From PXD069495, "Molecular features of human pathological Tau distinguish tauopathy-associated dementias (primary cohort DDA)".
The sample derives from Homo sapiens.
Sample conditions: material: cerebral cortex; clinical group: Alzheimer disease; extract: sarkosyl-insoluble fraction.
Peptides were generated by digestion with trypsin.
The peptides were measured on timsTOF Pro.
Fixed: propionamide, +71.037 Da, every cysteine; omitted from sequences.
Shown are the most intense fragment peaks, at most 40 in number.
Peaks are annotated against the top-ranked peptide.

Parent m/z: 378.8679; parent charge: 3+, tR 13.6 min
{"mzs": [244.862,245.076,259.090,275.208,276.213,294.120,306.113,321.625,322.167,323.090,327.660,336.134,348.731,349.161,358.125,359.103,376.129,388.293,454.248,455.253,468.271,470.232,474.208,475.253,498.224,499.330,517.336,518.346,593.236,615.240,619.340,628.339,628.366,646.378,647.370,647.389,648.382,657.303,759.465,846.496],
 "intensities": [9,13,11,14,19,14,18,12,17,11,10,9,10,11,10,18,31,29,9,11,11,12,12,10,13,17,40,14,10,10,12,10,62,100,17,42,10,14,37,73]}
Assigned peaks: 275.208: y2, 388.293: y3, 517.336: y4, 646.378: y5, 759.465: y6, 846.496: y7, 376.129: b3, 499.330: y4-H2O, 628.366: y5-H2O, 359.103: b3-NH3
Leading candidate: NCSIEEIKK
Estimated confidence: 99%
Other contenders: none
Mods: only the fixed ones
Calculated monoisotopic mass: 1133.5751 Da
Intensity explained: 52%
Cleavages seen: 6 of 8
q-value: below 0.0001
Protein match: Caspase activity and apoptosis inhibitor 1 (CAAP1, Q9H8G2)
Location: 169-177
Protein's organism: Homo sapiens